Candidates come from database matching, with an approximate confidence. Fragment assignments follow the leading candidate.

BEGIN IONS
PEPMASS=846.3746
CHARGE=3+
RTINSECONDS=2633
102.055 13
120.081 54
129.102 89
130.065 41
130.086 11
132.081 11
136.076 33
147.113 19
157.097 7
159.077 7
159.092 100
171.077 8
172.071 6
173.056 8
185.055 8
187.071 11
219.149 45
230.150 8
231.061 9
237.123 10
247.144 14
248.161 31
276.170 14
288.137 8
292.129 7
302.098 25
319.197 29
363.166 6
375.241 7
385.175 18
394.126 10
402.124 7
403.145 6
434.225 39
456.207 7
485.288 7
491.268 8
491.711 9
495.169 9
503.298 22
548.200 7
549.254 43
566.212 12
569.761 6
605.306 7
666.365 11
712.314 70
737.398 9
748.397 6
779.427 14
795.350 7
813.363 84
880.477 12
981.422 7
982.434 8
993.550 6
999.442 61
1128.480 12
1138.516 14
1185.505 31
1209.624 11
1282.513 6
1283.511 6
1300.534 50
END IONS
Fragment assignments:
102.055,imm E
120.081,imm F
129.102,y1-H2O
130.086,y1-NH3
136.076,imm Y
147.113,y1
157.097,internal-GV
159.077,internal-GE-CO
159.092,imm W
173.056,internal-N(+0.98)G
187.071,internal-GE
219.149,a2
230.150,y2-H2O
231.061,internal-DN(+0.98)
247.144,b2
248.161,y2
276.170,internal-FK
292.129,internal-QY
302.098,internal-DGE
319.197,y3
363.166,internal-QYA
375.241,b3
394.126,internal-YDD
402.124,internal-NDN(+0.98)G
403.145,internal-DDAT
434.225,y4
485.288,b4-H2O
491.711,y8-NH3(2+)
495.169,internal-TYDD
503.298,b4
549.254,y5
569.761,b10(2+)
666.365,b5
712.314,y6
737.398,b6
795.350,y7-H2O
813.363,y7
999.442,y8
1128.480,y9
1138.516,b10
1185.505,y10
1282.513,y11-H2O
1283.511,y11-NH3
1300.534,y11
Top candidate: VFKQYANDN(+0.98)GVDGEWTYDDATK
Posterior probability: 85%
Could also be: VFKQYAN(+0.98)DNGVDGEWTYDDATK, probability 15%
Modifications: deamidation on N9 | Calculated monoisotopic mass: 2536.1030 Da | Mass error: -0.4 ppm | Bond coverage: 17 of 21 | Species: Streptococcus sp. | Measured neutral mass: 2536.102 Da | Residues the ladder does not order: V1-F2, N7-G10

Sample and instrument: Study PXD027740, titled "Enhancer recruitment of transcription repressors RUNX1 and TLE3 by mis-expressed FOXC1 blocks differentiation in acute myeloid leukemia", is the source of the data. This one is from Homo sapiens. The sample: clinical group: acute myeloid leukemia; treatment: IgG isotype control pull-down; extract: RIME immunoprecipitate. Enzyme used for proteolysis: trypsin. Instrument used: Q Exactive. Fragmentation used: HCD.